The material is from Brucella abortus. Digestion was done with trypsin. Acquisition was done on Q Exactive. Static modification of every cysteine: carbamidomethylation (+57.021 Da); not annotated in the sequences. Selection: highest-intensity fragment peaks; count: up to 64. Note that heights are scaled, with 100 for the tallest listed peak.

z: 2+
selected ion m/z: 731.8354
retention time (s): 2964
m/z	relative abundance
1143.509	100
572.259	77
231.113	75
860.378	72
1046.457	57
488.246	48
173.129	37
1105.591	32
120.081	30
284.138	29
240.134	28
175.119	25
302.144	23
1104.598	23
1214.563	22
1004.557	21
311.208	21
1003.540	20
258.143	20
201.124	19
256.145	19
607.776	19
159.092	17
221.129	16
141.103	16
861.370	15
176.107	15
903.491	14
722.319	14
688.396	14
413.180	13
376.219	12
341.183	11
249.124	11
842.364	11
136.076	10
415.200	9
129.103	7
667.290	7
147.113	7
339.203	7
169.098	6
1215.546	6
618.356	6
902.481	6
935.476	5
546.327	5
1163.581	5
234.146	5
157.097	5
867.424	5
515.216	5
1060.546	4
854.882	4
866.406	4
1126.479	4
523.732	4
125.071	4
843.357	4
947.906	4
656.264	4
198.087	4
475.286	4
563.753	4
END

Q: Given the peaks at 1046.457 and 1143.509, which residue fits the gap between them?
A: For a gap of 97.052, the match is proline (P), with residue mass 97.053.

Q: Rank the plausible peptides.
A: FTAPWENEPTDR
Confidence: confident

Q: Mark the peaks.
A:
| m/z | ion |
|---|---|
| 1143.509 | y9 |
| 572.259 | y9^2 |
| 231.113 | b2-H2O |
| 860.378 | y7 |
| 1046.457 | y8 |
| 488.246 | y4 |
| 120.081 | Imm-F |
| 284.138 | internal PW |
| 175.119 | y1 |
| 256.145 | internal PW-CO |
| 607.776 | y10^2 |
| 159.092 | Imm-W |
| 221.129 | a2 |
| 141.103 | internal AP-CO |
| 413.180 | internal PWE |
| 249.124 | b2 |
| 842.364 | y7-H2O |
| 169.098 | internal AP |
| 515.216 | y8-NH3^2 |
| 1126.479 | y9-NH3 |
| 523.732 | y8^2 |
| 843.357 | y7-NH3 |
Likely co-fragmented peptide: VGTVTTDVAAAVAASK [z=2] - y1 147.113, b2 157.097, y2 234.146, y4 376.219, y5 475.286, y6 546.327, y8 688.396, y11 1003.540, y12 1104.598